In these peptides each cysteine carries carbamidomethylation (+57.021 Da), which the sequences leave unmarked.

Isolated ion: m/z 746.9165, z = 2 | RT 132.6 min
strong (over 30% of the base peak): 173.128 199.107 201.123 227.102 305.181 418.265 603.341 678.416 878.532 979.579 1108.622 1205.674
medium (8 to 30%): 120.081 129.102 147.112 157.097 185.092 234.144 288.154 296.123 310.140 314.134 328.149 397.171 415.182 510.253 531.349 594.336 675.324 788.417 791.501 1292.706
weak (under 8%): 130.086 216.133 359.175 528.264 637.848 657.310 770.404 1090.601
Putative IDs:
1) SLSPETSLFIIASK (confidence 0.99)
Modifications: none
Formula: C68H113N15O22
Calculated monoisotopic mass: 1491.8185 Da
Mass error: -0.0 ppm
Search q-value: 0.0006
Neutral mass: 1491.818 Da
Cleavage: one end was not made by the enzyme
Fragment matches: 120.081 -> imm F, 129.102 -> y1-H2O, 130.086 -> y1-NH3, 147.112 -> y1, 157.097 -> int. SP-CO, 173.128 -> a2, 185.092 -> int. SP, 199.107 -> int. PE-CO, 201.123 -> b2, 216.133 -> y2-H2O, 227.102 -> int. PE, 234.144 -> y2, 288.154 -> b3, 296.123 -> int. SPE-H2O, 305.181 -> y3, 310.140 -> int. PET-H2O, 314.134 -> int. SPE, 328.149 -> int. PET, 415.182 -> int. SPET, 418.265 -> y4, 528.264 -> int. PETSL, 531.349 -> y5, 594.336 -> y11-H2O(2+), 603.341 -> y11(2+), 637.848 -> y12-H2O(2+), 678.416 -> y6, 791.501 -> y7, 878.532 -> y8, 979.579 -> y9, 1108.622 -> y10, 1205.674 -> y11, 1292.706 -> y12

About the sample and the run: Source organism: Mus musculus. Recorded for this sample: genotype: wild type. The peptides come from proteins digested with trypsin. Instrument and fragmentation method: Q Exactive Plus, HCD.